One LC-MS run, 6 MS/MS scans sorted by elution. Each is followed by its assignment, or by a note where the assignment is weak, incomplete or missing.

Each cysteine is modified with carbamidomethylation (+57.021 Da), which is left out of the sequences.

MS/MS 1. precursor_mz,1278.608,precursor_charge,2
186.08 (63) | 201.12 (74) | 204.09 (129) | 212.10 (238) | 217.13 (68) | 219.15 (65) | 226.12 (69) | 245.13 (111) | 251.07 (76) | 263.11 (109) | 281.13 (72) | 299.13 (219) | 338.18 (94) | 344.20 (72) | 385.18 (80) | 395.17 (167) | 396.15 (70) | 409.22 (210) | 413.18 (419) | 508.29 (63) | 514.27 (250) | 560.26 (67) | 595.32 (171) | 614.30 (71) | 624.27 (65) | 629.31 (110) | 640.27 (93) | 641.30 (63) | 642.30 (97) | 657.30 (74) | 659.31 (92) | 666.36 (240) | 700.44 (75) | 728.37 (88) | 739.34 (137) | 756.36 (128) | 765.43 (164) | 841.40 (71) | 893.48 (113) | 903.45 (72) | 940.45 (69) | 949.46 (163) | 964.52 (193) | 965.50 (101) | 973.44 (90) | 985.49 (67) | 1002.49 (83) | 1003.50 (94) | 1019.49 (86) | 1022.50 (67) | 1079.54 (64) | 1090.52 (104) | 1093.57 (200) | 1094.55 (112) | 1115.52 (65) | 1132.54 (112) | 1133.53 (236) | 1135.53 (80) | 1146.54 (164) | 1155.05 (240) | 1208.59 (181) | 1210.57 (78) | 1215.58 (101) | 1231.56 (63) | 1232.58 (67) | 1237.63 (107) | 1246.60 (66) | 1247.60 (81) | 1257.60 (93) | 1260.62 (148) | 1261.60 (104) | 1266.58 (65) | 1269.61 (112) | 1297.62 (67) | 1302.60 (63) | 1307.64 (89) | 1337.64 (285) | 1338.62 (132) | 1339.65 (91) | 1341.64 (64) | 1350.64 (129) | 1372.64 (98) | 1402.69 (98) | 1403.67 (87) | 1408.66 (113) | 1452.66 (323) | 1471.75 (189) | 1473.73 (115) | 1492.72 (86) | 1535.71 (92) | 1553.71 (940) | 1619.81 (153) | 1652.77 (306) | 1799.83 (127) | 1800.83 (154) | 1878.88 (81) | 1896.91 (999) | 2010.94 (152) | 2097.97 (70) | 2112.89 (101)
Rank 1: VFPNSNPFVTDEDEAQVASVAYR as its M+1 isotope (almost certain)
Annotation: VT internal at 201.12; PN internal at 212.10; FP-CO internal at 217.13; a2 at 219.15; FP internal at 245.13; PNS-H2O internal at 281.13; PNS internal at 299.13; y2 at 338.18; b3 at 344.20; y3 at 409.22; PNSN internal at 413.18; y4 at 508.29; y5 at 595.32; b6-H2O at 641.30; b6-NH3 at 642.30; PNSNPF internal at 657.30; b6 at 659.31; y6 at 666.36; a7 at 728.37; b7-NH3 at 739.34; b7 at 756.36; y7 at 765.43; y8 at 893.48; b8 at 903.45; y17-NH3²⁺ at 940.45; y9 at 964.52; b9-NH3 at 985.49; b9 at 1002.49; b9 M+1 at 1003.50; y10 at 1093.57; y21-NH3²⁺ at 1146.54; y21²⁺ at 1155.05; y11 at 1208.59; precursor-NH3²⁺ at 1269.61; y12 at 1337.64; y13 at 1452.66; y14-H2O at 1535.71; y14 at 1553.71; y15 at 1652.77; y16 at 1799.83; y16 M+1 at 1800.83; y17-H2O at 1878.88; y17 at 1896.91; y18 at 2010.94; y19 at 2097.97

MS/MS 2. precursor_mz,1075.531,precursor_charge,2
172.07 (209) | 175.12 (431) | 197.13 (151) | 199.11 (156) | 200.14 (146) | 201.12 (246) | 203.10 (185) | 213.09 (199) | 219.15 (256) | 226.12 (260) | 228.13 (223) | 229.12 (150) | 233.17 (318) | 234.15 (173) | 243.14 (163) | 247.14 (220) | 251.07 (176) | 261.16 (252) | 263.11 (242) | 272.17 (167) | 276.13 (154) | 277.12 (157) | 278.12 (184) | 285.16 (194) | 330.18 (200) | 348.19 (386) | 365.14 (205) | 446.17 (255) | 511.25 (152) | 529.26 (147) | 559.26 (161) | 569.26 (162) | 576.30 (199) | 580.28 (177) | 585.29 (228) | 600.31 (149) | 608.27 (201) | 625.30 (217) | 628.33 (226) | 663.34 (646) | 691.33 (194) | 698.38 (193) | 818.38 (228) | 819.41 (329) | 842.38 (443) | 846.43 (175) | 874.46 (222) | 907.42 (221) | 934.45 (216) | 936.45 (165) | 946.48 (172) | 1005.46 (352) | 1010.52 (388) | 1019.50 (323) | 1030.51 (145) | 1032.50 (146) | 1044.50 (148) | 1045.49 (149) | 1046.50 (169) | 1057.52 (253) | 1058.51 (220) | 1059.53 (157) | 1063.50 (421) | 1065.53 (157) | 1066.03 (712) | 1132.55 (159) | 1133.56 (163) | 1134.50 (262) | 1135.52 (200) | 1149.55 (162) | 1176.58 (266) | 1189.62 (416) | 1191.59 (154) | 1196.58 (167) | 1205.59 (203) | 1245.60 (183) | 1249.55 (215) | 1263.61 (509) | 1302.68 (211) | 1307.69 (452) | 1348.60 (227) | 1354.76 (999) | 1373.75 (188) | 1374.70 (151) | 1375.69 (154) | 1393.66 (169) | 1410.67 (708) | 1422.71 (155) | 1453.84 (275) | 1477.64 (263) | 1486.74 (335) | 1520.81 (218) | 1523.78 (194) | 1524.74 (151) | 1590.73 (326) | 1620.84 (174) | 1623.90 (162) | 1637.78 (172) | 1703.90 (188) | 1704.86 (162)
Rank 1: ECRPIADIGFVIDSSGSIGR as its M+1 isotope (more likely than not)
Annotation: y1 at 175.12; b3 at 446.17; y6 at 576.30; b10²⁺ at 580.28; y7 at 663.34; b7 at 842.38; y19²⁺ at 1010.52; precursor-H2O²⁺ at 1066.03; y13 at 1307.69; y14 at 1422.71; b13 at 1486.74; y17 at 1703.90

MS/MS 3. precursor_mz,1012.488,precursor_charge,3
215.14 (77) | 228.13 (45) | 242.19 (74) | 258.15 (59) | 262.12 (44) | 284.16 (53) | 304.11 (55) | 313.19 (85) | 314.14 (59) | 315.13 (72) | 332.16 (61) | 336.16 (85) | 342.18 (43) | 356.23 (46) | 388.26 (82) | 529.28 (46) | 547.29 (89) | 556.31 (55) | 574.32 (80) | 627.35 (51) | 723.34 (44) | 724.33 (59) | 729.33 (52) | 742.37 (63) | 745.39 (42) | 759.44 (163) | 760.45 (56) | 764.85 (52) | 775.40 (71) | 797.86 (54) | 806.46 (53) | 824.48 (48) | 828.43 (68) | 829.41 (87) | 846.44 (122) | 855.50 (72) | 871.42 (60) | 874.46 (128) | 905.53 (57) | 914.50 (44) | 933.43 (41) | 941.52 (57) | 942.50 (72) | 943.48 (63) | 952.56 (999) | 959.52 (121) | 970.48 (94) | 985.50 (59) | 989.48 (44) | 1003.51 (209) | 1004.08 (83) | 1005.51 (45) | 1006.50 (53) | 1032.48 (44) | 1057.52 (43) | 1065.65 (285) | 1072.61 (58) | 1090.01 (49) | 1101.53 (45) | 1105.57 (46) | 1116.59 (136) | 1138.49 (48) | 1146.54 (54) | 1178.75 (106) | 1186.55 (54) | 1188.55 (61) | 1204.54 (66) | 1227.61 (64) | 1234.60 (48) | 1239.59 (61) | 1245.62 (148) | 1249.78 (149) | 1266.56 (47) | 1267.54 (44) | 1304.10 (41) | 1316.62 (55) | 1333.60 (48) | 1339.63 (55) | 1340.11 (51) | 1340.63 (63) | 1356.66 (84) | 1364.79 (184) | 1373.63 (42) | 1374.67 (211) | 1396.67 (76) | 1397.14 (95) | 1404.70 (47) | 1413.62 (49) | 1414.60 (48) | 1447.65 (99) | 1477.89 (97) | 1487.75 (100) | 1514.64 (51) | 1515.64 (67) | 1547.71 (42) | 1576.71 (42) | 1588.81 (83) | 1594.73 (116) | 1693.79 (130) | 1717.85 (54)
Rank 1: LKNAEADLDSMQETIEELEDGKADLQK as its M+2 isotope (almost certain)
Annotation: b2 at 242.19; y2-NH3 at 258.15; NAE internal at 315.13; b3 at 356.23; y3 at 388.26; b5 at 556.31; y5 at 574.32; b6 at 627.35; b13²⁺ at 723.34; b7 at 742.37; y7 at 759.44; b14-H2O²⁺ at 764.85; y8 at 874.46; a9 at 942.50; b9 at 970.48; y9-H2O at 985.50; y9 at 1003.51; y18²⁺ at 1032.48; b10 at 1057.52; y19²⁺ at 1090.01; y10 at 1116.59; y20²⁺ at 1146.54; b11 at 1188.55; y11-H2O at 1227.61; y22²⁺ at 1239.59; y11 at 1245.62; y23²⁺ at 1304.10; b12 at 1316.62; y24²⁺ at 1339.63; y12-H2O at 1356.66; y12 at 1374.67; y13 at 1487.75; y14 at 1588.81; y15 at 1717.85

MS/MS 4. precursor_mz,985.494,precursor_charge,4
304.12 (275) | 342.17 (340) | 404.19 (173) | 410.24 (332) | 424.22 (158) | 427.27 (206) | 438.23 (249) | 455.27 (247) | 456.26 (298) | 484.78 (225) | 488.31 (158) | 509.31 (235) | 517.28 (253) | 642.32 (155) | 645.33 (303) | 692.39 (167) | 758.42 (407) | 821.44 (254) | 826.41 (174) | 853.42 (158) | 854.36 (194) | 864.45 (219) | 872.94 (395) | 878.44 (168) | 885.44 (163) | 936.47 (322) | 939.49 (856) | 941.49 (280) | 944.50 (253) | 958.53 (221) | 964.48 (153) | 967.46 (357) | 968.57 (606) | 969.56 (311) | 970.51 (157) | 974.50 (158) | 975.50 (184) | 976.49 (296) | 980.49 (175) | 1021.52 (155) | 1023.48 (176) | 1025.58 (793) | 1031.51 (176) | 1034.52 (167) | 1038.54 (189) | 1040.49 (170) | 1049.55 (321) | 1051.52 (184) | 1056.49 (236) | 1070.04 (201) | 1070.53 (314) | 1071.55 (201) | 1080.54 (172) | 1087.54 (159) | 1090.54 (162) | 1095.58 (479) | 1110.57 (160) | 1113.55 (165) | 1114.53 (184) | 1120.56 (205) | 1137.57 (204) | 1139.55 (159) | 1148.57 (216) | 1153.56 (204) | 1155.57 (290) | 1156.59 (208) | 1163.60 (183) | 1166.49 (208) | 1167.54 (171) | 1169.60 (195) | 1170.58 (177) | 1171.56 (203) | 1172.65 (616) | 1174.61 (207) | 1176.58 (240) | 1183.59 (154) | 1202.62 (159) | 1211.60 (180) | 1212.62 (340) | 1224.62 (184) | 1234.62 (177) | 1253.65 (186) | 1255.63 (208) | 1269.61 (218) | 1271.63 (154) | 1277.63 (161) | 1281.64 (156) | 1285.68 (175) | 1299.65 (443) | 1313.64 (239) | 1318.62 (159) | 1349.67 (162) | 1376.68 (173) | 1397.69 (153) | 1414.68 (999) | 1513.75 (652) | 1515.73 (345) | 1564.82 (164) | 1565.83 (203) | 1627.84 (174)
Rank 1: EAAEQLGTAGGAVVEEVSVPMHSDGTQIFGPILQIGGDR as its M+3 isotope (highly likely)
Annotation: y4 at 404.19; y9²⁺ at 484.78; y5 at 517.28; b6 at 642.32; y6 at 645.33; y7 at 758.42; b9-H2O at 853.42; b11-H2O at 967.46; y9 at 968.57; precursor-NH3⁴⁺ at 980.49; y19²⁺ at 1021.52; y10 at 1025.58; b12 at 1056.49; y20²⁺ at 1070.04; y21-H2O²⁺ at 1110.57; b13-H2O at 1137.57; b13 at 1155.57; y11 at 1172.65; y23²⁺ at 1212.62

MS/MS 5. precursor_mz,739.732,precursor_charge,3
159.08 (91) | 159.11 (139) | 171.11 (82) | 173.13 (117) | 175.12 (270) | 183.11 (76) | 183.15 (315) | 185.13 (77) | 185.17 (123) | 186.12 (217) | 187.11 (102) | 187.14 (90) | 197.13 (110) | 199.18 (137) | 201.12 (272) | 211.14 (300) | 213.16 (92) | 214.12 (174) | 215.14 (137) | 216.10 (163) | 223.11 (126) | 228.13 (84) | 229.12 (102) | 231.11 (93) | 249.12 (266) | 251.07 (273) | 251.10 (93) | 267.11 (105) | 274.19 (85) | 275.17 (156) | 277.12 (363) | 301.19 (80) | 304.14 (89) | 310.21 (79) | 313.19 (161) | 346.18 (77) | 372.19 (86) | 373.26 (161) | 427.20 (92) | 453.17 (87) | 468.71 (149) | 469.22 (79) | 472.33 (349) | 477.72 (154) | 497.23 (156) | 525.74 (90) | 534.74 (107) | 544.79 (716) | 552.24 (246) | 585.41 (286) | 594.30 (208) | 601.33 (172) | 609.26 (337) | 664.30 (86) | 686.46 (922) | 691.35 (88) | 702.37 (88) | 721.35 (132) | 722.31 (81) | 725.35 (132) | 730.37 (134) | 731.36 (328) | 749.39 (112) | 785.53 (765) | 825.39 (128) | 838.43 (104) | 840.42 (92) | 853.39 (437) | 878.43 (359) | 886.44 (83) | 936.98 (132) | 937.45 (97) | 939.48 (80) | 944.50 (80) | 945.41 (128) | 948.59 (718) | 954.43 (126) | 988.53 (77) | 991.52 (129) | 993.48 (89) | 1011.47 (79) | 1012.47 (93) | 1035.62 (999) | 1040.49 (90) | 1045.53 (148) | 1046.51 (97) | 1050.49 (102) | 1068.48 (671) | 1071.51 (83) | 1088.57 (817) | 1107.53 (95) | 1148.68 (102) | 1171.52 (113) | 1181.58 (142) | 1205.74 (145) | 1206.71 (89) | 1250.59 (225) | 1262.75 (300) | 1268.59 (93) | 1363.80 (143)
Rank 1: HEDAVGMLTGGLSYVTLVVVR as its M+1 isotope (almost certain)
Annotation: TG internal at 159.08; AV internal at 171.11; LS-CO internal at 173.13; y1 at 175.12; LS-H2O internal at 183.11; LV-CO internal at 185.17; LT-CO internal at 187.14; LT-H2O internal at 197.13; LS internal at 201.12; LV internal at 213.16; LT internal at 215.14; TGG internal at 216.10; SY-CO internal at 223.11; AVG internal at 228.13; SY internal at 251.10; b2 at 267.11; y2 at 274.19; MLT internal at 346.18; y3 at 373.26; b8²⁺ at 427.20; b4 at 453.17; b9-H2O²⁺ at 468.71; y4 at 472.33; b9²⁺ at 477.72; b10-H2O²⁺ at 497.23; b11-H2O²⁺ at 525.74; b11²⁺ at 534.74; b5 at 552.24; y5 at 585.41; b6 at 609.26; y6 at 686.46; y7 at 785.53; a8 at 825.39; b8 at 853.39; y8 at 948.59; b9 at 954.43; b10 at 1011.47; b10 M+1 at 1012.47; y9 at 1035.62; a11 at 1040.49; b11 at 1068.48; b12 at 1181.58; y11 at 1205.74; b13-H2O at 1250.59; y12 at 1262.75; b13 at 1268.59; y13 at 1363.80

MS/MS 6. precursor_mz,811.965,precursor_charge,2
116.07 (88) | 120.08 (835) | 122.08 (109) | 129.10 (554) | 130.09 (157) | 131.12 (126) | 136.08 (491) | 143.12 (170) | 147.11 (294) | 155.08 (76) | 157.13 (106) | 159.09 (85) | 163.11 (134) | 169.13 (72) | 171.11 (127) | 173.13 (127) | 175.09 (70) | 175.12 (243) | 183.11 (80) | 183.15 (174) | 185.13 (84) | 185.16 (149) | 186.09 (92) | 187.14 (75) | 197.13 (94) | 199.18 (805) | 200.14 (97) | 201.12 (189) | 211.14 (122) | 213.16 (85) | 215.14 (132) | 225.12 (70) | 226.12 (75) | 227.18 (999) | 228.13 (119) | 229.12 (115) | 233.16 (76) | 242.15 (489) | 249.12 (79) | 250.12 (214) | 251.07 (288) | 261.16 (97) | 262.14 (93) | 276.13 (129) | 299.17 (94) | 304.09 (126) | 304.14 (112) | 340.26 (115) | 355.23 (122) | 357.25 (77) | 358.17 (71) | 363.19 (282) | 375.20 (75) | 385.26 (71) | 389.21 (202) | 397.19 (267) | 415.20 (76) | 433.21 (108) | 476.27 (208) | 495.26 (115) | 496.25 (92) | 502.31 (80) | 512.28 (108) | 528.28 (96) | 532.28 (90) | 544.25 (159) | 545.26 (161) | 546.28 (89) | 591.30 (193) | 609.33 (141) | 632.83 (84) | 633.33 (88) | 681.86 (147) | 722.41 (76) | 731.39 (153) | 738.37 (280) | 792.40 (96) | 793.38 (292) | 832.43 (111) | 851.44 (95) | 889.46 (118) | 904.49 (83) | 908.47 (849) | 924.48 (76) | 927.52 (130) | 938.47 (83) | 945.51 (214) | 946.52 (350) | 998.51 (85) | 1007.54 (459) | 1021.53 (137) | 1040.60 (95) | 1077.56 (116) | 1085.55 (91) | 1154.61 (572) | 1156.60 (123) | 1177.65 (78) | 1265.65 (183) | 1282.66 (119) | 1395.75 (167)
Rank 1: LLLQFVGLFDITDK as its M+1 isotope (almost certain)
Annotation: imm(F) at 120.08; y1-H2O at 129.10; y1-NH3 at 130.09; y1 at 147.11; a2 at 199.18; b2 at 227.18; y2 at 262.14; b3 at 340.26; LLQ internal at 355.23; y3 at 363.19; QFV internal at 375.20; LQF internal at 389.21; GLFD internal at 433.21; y4 at 476.27; LLQF internal at 502.31; y5 at 591.30; y11-H2O²⁺ at 632.83; y11-H2O²⁺ M+1 at 633.33; y6 at 738.37; y8 at 908.47; y9 at 1007.54; y10 at 1154.61; y11-NH3 at 1265.65; y11 at 1282.66; y12 at 1395.75

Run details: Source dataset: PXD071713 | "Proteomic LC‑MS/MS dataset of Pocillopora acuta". The sample comes from Pocillopora acuta. The study asks which coral proteins change at the onset of metamorphosis, from swimming planula to the metamorphosis-committed settler (stage 4). Pools of larvae from distinct brooding Pocillopora acuta parent colonies were sampled at both stages to consider maternal carry-over effects. Conditions of this sample: material: whole larvae (pool of 10); time: planula larva. Digestion of the proteins employed trypsin. Fragmentation by HCD; spectra measured on Q Exactive HF.